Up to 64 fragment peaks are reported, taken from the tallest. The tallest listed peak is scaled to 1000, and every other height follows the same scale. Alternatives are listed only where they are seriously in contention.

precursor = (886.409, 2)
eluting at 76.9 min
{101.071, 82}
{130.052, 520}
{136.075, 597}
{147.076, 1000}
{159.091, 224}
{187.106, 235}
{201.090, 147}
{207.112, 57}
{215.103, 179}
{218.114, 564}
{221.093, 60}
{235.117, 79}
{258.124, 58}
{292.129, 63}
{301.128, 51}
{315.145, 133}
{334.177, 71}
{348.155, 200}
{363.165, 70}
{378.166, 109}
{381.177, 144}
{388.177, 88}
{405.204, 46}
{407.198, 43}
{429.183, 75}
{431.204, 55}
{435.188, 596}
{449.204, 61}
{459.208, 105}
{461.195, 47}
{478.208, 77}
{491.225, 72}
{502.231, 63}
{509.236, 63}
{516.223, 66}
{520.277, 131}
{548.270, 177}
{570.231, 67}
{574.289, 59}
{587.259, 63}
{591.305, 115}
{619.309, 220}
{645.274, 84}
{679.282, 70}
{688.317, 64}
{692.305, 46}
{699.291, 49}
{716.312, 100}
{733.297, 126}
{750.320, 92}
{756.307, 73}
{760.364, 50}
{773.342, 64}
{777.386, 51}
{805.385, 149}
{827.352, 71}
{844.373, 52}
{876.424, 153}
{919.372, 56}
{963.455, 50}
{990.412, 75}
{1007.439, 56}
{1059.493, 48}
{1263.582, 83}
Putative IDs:
1) DVYGIAWASNWQYAQ [99%]
PTMs: none
Calculated mass: 1770.8002 Da
Share of listed intensity explained: 72%
Precursor neutral mass: 1770.803 Da
Cleavage: one end was not made by the enzyme
Residues the ladder does not order: D1-V2, N10-W11
Peaks accounted for:
| m/z | ion |
|---|---|
| 147.076 | y_1 |
| 218.114 | y_2 |
| 381.177 | y_3 |
| 509.236 | y_4 |
| 215.103 | b_2 |
| 378.166 | b_3 |
| 435.188 | b_4 |
| 548.270 | b_5 |
| 619.309 | b_6 |
| 805.385 | b_7 |
| 876.424 | b_8 |
| 963.455 | b_9 |
| 1263.582 | b_11 |
| 130.052 | y_1-NH3 |
| 201.090 | y_2-NH3 |
| 363.165 | y_3-H2O |
| 491.225 | y_4-H2O |
| 1059.493 | b_10-H2O |
| 187.106 | a_2 |
| 520.277 | a_5 |
| 221.093 | int YG |
| 258.124 | int AW |
| 292.129 | int QY |
| 301.128 | int NW |
| 315.145 | int WQ |
| 334.177 | int YGI |
| 478.208 | int WQY |
| 516.223 | int SNWQ |
| 101.071 | imm(Q) |
| 136.075 | imm(Y) |
| 159.091 | imm(W) |

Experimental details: Proteolysis: trypsin.